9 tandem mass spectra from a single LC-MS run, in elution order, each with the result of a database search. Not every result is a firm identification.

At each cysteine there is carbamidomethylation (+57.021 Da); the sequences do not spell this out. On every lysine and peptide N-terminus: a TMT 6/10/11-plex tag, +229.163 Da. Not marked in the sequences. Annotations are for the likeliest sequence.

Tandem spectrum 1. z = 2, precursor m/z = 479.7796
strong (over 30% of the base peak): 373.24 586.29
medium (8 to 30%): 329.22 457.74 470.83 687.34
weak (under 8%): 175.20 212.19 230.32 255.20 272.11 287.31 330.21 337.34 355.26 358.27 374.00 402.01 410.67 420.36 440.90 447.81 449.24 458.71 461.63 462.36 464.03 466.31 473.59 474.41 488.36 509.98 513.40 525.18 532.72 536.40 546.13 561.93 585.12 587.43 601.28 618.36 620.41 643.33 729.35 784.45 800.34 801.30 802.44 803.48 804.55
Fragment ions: 175.20: y1 | 272.11: y2 | 373.24: y3 | 586.29: b4 | 687.34: b5 | 355.26: y3-18 | 470.83: precursor-18^2 | 587.43: b4 13C
Likeliest peptide: GALN(+0.98)TPR
Reliability: firm, 99%
Matched intensity: 65%
Protein match: 60S ribosomal protein L13 (PAPYR_9281, A0ABQ8UEC2)
Protein's organism: Paratrimastix pyriformis
Observed mass: 957.545 Da
Order not shown by the fragments: G1-N4

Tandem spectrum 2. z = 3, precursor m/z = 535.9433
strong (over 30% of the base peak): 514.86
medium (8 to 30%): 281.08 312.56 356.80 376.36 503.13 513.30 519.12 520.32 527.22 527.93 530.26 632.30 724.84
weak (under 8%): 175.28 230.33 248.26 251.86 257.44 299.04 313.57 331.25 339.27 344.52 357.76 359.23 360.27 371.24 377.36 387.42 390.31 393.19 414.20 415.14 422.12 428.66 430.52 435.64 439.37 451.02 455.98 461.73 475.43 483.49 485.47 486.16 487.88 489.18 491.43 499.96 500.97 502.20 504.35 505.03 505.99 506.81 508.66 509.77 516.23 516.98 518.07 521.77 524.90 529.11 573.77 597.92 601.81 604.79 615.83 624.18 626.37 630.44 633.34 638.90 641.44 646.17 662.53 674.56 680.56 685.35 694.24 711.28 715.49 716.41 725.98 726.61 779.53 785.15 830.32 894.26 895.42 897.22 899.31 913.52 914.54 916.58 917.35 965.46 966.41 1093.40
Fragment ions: 376.36: y1 | 513.30: y2 | 356.80: y4^2 | 414.20: y5^2 | 487.88: y6^2 | 503.13: b2 | 632.30: b3 | 779.53: b4 | 894.26: b5 | 965.46: b6 | 615.83: b8^2 | 530.26: precursor-18^3 | 377.36: y1 13C | 633.34: b3 13C | 895.42: b5 13C
Likeliest peptide: CLEM(+15.99)N(+0.98)AQHK
Reliability: firm, 99%
Matched intensity: 24%
Protein match: ornithine carbamoyltransferase (PAPYR_676, M4QW99)
Protein's organism: Paratrimastix pyriformis
Observed mass: 1604.808 Da
Order not shown by the fragments: C1-L2

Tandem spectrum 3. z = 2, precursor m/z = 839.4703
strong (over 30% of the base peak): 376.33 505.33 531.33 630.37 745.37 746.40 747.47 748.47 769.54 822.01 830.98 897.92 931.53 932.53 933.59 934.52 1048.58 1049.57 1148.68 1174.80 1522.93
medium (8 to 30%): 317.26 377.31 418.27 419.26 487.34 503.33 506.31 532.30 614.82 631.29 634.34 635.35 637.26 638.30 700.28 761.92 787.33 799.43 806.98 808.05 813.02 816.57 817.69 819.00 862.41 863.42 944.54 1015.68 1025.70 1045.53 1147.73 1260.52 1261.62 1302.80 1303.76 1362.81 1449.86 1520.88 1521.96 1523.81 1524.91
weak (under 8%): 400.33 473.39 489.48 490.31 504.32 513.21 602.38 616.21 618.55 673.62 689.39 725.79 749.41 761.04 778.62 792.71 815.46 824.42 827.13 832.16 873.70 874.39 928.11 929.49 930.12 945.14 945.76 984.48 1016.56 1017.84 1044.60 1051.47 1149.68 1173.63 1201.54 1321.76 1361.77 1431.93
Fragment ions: 376.33: y1 | 505.33: y2 | 634.34: y3 | 747.47: y4 | 862.41: y5 | 933.59: y6 | 1048.58: y7 | 1147.73: y8 | 1361.77: y10 | 317.26: b1 | 418.27: b2 | 531.33: b3 | 630.37: b4 | 745.37: b5 | 816.57: b6 | 931.53: b7 | 1044.60: b8 | 1173.63: b9 | 1302.80: b10 | 487.34: y2-18 | 400.33: b2-18 | 513.21: b3-18 | 503.33: a3 | 602.38: a4 | 506.31: y2 13C | 631.29: b4 13C | 748.47: y4 13C
Likeliest peptide: STLVDADIQ(+0.98)EK
Reliability: firm, 99%
Matched intensity: 38%
Protein match: Cofilin (PAPYR_2165, A0ABQ8UTA7)
Protein's organism: Paratrimastix pyriformis
Observed mass: 1676.926 Da
Order not shown by the fragments: none

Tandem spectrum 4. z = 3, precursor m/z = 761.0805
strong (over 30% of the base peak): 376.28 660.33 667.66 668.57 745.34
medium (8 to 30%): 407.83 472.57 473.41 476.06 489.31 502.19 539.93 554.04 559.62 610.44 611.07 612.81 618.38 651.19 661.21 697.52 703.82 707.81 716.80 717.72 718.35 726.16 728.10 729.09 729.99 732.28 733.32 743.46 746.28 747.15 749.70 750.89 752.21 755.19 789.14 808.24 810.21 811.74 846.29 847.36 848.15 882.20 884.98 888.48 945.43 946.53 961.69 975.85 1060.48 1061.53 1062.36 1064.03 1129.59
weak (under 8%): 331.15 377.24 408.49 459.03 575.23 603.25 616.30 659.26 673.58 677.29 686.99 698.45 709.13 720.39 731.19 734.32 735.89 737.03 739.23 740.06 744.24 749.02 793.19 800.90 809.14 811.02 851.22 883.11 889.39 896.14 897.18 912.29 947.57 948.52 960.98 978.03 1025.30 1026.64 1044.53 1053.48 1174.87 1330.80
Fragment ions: 489.31: y4 | 603.25: y5 | 660.33: y6 | 846.29: y7 | 945.43: y8 | 1060.48: y9 | 407.83: b3^2 | 472.57: b4^2 | 554.04: b5^2 | 610.44: b6^2 | 667.66: b7^2 | 717.72: b8^2 | 896.14: b11^2 | 661.21: y6 13C | 847.36: y7 13C
Likeliest peptide: KLNEYLDVWGNEQGR as its M+2 isotope
Reliability: firm, 99%
Matched intensity: 21%
Protein match: RING-type domain-containing protein (PAPYR_9085, A0ABQ8U980)
Protein's organism: Paratrimastix pyriformis
Observed mass: 2280.220 Da (M+2 peak)
Order not shown by the fragments: K1-N3, E12-R15

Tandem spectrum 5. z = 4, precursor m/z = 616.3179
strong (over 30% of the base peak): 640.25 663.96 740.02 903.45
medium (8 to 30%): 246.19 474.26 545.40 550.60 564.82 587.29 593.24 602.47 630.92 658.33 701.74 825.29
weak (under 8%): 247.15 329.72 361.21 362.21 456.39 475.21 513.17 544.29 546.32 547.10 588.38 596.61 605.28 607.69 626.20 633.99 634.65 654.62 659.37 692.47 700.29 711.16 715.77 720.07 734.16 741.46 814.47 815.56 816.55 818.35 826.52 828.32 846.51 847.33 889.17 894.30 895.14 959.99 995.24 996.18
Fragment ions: 246.19: y2 | 361.21: y3 | 474.26: y4 | 545.40: y5 | 658.33: y6 | 329.72: y6^2 | 720.07: y13^2 | 825.29: y15^2 | 587.29: b3 | 700.29: b4 | 814.47: b5 | 741.46: b11^2 | 846.51: b13^2 | 995.24: b16^2 | 362.21: y3 13C | 475.21: y4 13C | 546.32: y5 13C | 659.37: y6 13C
Likeliest peptide: ELDINPLLCSPDGILALDAR, carrying a calcium ion in place of two protons (+37.947 Da) at an undetermined site
Reliability: good, 90%
Protein match: Acetyl-CoA synthetase (PAPYR_1269, A0ABQ8UX06)
Protein's organism: Paratrimastix pyriformis
Observed mass: 2461.242 Da

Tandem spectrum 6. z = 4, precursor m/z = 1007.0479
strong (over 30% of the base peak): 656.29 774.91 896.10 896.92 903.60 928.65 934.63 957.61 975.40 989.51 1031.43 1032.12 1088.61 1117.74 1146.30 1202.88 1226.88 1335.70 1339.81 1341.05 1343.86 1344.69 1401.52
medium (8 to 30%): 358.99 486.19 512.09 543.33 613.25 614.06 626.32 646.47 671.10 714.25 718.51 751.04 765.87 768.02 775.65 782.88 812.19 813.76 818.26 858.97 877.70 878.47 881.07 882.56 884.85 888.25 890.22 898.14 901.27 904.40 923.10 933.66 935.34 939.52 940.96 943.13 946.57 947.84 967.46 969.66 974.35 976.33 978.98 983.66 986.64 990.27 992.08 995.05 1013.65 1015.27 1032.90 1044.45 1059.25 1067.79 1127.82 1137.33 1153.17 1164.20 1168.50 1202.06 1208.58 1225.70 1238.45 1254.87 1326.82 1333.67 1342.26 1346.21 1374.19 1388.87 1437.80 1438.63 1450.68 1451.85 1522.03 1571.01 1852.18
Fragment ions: 903.60: y14^2 | 1202.06: y20^2 | 1343.86: y23^2 | 896.10: y23^3 | 934.63: y24^3 | 1450.68: y25^2 | 967.46: y25^3 | 543.33: b3 | 656.29: b4 | 1013.65: b8 | 1225.70: b10 | 1339.81: b11 | 1374.19: b25^2 | 1031.43: y17^2 or b18^2
Likeliest peptide: TLVIGANDIVNPDALDNPASPIANMPVIHAWEAK
Reliability: tentative, 50%
Other contenders: something else, tentative, 50%
Observed mass: 4024.162 Da

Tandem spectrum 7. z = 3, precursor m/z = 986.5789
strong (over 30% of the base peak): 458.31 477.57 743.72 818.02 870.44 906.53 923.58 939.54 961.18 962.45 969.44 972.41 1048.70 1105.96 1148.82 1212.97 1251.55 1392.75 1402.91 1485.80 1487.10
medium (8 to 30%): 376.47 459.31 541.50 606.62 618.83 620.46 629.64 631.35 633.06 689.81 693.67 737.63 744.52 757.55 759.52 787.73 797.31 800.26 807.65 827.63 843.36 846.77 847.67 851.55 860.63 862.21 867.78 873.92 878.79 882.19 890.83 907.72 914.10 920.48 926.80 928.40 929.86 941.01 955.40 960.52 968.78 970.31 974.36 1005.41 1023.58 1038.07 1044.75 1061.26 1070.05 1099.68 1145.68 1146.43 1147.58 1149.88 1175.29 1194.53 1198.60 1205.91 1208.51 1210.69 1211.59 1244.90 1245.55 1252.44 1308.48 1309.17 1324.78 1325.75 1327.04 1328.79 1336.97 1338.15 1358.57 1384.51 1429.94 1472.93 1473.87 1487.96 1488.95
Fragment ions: 376.47: y1 | 1048.70: y5 | 1485.80: y9 | 743.72: y9^2 | 873.92: y11^2 | 1044.75: y14^2 | 1308.48: y19^2 | 458.31: b2 | 757.55: b5 | 870.44: b6 | 1099.68: b8 | 1325.75: b10 | 1472.93: b11 | 459.31: b2 13C | 1473.87: b11 13C
Likeliest peptide: IDPN(+0.98)SLTQLLFPQLVEADKK
Reliability: fair, 80%
Other contenders: IDPNSLTQ(+0.98)LLFPQLVEADKK, speculative, 10%
Protein match: Pyruvate, phosphate dikinase (PPDK, A0SNX6)
Protein's organism: Paratrimastix pyriformis
Observed mass: 2956.715 Da

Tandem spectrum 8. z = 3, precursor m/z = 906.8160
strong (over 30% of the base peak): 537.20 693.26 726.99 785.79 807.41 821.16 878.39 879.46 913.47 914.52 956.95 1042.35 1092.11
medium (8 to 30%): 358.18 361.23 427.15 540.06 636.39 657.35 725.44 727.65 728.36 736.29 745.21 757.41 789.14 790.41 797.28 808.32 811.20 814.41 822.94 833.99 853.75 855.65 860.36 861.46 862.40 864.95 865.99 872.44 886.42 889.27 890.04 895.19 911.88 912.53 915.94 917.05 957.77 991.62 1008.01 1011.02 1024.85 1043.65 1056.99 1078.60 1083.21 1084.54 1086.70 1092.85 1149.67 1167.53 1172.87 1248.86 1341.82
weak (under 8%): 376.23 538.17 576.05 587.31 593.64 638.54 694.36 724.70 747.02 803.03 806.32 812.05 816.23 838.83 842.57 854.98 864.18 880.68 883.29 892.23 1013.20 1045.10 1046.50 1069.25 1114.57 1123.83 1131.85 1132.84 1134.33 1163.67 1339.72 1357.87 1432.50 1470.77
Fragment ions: nothing assigned
Likeliest peptide: no peptide assigned
Observed mass: 2717.426 Da

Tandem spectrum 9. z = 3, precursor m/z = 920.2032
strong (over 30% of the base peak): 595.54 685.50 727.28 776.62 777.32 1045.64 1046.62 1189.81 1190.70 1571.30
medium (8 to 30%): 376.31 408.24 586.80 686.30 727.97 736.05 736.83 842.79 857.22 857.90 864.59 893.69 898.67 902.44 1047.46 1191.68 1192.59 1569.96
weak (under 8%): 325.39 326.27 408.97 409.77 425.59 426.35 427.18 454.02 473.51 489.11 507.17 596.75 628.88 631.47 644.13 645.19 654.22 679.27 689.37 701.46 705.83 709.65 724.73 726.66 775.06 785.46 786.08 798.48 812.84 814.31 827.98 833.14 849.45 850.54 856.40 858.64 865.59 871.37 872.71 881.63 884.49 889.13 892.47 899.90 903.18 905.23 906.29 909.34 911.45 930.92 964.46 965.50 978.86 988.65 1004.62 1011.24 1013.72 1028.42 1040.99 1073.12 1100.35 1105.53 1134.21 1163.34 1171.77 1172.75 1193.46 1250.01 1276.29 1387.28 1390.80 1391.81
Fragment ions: 376.31: y1 | 864.59: y5 | 1189.81: y8 | 595.54: y8^2 | 857.90: y13^2 | 1045.64: b7 | 685.50: b10^2 | 736.05: b11^2 | 1569.96: b12 | 1192.59: b19^2 | 1172.75: y8-17 | 426.35: b2-18 | 727.28: b11-18^2 | 776.62: b12-18^2 | 898.67: b6 or b14^2 | 865.59: y5 13C | 1046.62: b7 13C | 1190.70: y8 13C
Likeliest peptide: TLNLNLFPNLTVPEVQGW(+3.99)LK
Reliability: good, 90%
Matched intensity: 54%
Protein match: Leucine-rich repeat-containing protein 16 (PAPYR_6474, A0ABQ8UF81)
Protein's organism: Paratrimastix pyriformis
Observed mass: 2757.588 Da
Order not shown by the fragments: T1-F7, P8-L10, P13-V15, Q16-L19

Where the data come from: Sampled organism(s): Paratrimastix pyriformis. The sample: material: cells; tmt channels: differential centrifugation subcellular fractions (LOPIT). Protein digestion was performed with trypsin. Precursors were fragmented using CID; instrument: Orbitrap Fusion. MS2 resolution: low (0.5 m/z tolerance).